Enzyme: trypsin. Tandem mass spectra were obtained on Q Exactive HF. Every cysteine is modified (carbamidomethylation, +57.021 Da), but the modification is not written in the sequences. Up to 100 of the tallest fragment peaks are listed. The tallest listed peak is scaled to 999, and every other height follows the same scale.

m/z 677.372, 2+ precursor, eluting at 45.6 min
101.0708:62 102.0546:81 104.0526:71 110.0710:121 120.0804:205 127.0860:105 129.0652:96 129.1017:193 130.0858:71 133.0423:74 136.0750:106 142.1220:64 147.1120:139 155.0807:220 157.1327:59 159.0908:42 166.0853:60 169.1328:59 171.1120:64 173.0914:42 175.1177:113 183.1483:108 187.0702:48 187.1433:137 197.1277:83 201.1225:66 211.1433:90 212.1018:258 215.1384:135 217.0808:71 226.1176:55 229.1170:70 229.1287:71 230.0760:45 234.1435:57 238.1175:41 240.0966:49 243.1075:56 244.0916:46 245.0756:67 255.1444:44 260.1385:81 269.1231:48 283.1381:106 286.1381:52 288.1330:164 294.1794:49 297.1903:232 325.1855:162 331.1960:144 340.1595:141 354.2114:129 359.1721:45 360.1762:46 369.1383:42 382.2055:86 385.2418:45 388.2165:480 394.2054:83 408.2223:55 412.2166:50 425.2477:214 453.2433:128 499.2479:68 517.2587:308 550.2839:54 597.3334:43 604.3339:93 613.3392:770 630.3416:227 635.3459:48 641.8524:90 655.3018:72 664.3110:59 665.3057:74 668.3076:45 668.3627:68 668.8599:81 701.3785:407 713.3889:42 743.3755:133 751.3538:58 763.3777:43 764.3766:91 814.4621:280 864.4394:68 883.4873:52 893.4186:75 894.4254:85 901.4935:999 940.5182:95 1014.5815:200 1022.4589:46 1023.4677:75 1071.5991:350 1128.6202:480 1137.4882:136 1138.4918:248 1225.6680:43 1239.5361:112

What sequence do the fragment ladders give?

With m/z 677.372 and charge 2+, the precursor has a neutral mass of 1352.729 Da.

y-ion ladder, read starting at the C-terminus, from H2O plus a proton (19.018):
y1 147.1120: +128.0942 = K
y2 234.1435: +87.0315 = S
y3 331.1960: +97.0525 = P
y4 388.2165: +57.0205 = G
y5 517.2587: +129.0422 = E
y6 630.3416: +113.0829 = L/I
y7 701.3785: +71.0369 = A
y8 814.4621: +113.0836 = L/I
y9 901.4935: +87.0314 = S
y10 1014.5815: +113.0880 = L/I
y11 1071.5991: +57.0176 = G
y12 1128.6202: +57.0211 = G
y13 1225.6680: +97.0478 = P
Beyond the last y ion, up to the whole peptide (MH+): 128.07 = possibly Q, or A + G (order not shown)

With a proton (1.007) as the starting point, the b ladder from the N-terminus reads:
b? 129.0652: +128.0579 = possibly Q, or A + G (order not shown)
b? 226.1176: +97.0524 = P
b? 283.1381: +57.0205 = G
b? 340.1595: +57.0214 = G
b? 453.2433: +113.0838 = L/I

What the steps support is <128.0579>PGGLSLALEGPSK; they leave the rest open. I and L are not distinguished.

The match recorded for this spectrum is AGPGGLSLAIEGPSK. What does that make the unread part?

- AG: calculated 128.059, observed 128.0579
Whole peptide: calculated 1352.730 Da, measured 1352.729.

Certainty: 0.99
Ions assigned: 147.1120 -> y1, 234.1435 -> y2, 331.1960 -> y3, 388.2165 -> y4, 517.2587 -> y5, 630.3416 -> y6, 701.3785 -> y7, 814.4621 -> y8, 901.4935 -> y9, 1014.5815 -> y10, 1071.5991 -> y11, 1128.6202 -> y12, 1225.6680 -> y13, 613.3392 -> y13²⁺, 641.8524 -> y14²⁺, 129.0652 -> b2, 226.1176 -> b3, 283.1381 -> b4, 340.1595 -> b5, 453.2433 -> b6, 129.1017 -> y1-H2O, 130.0858 -> y1-NH3, 499.2479 -> y5-H2O, 883.4873 -> y9-H2O, 604.3339 -> y13-H2O²⁺, 635.3459 -> b8-H2O, 101.0708 -> a2, 255.1444 -> a4, 425.2477 -> a6, 668.3627 -> parent-H2O²⁺, 668.8599 -> parent-NH3²⁺, 127.0860 -> internal GP-CO, 155.0807 -> internal GP, 171.1120 -> internal GL, 187.0702 -> internal EG, 201.1225 -> internal LS, 212.1018 -> internal GPG, 269.1231 -> internal GPGG, 325.1855 -> internal PGGL, 385.2418 -> internal LSLA, 412.2166 -> internal PGGLS, 102.0546 -> Imm-E